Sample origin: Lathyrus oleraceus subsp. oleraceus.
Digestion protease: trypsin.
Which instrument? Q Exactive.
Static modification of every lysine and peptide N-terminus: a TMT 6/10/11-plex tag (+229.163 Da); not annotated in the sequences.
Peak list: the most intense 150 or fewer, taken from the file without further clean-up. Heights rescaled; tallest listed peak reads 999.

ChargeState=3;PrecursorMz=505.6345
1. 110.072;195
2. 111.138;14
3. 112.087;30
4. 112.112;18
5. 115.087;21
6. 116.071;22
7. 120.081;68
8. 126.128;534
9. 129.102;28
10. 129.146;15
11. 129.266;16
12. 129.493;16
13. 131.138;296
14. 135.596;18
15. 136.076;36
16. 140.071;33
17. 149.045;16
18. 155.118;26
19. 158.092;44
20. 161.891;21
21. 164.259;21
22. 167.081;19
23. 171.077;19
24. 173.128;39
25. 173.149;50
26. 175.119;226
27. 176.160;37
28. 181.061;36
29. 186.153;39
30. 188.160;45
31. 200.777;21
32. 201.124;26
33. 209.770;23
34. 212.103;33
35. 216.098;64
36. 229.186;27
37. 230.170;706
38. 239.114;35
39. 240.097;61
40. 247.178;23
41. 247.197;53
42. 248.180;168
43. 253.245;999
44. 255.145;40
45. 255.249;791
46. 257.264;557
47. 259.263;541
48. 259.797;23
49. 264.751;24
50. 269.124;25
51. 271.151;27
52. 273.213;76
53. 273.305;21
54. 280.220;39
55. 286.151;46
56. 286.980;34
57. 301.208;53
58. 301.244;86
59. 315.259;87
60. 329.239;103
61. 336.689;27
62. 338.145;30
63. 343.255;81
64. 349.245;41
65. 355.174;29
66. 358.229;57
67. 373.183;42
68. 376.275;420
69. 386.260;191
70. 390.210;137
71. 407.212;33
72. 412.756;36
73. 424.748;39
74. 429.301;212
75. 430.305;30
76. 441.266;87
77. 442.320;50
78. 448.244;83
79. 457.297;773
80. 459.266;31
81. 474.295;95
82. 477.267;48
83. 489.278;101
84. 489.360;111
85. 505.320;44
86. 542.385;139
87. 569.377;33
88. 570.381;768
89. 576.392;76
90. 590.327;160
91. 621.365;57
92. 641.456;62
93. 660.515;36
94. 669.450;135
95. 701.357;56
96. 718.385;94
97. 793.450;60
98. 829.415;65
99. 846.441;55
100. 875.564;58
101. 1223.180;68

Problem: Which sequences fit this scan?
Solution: VGALVQQTVSQR
Assignment confidence: near certain, 99%

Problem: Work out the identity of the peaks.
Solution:
imm(R-NH3)	112.087
reporter ion	126.128
reporter ion	131.138
y1-NH3+	158.092
y1+	175.119
tag ion	230.170
y2-NH3+	286.151
a1+	301.244
b1+	329.239
y3-NH3+	373.183
b2+	386.260
y3+	390.210
a3+	429.301
a3+ 13C	430.305
b3+	457.297
y4+	489.278
a4+	542.385
b4+	570.381
y5+	590.327
a5+	641.456
b5+	669.450
y6-NH3+	701.357
y6+	718.385
y7-NH3+	829.415
y7+	846.441

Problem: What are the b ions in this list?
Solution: b1, b2, b3, b4 and b5.

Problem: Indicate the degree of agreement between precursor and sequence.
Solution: Taking 505.6333 as the calculated m/z, the error equals +2.5 ppm.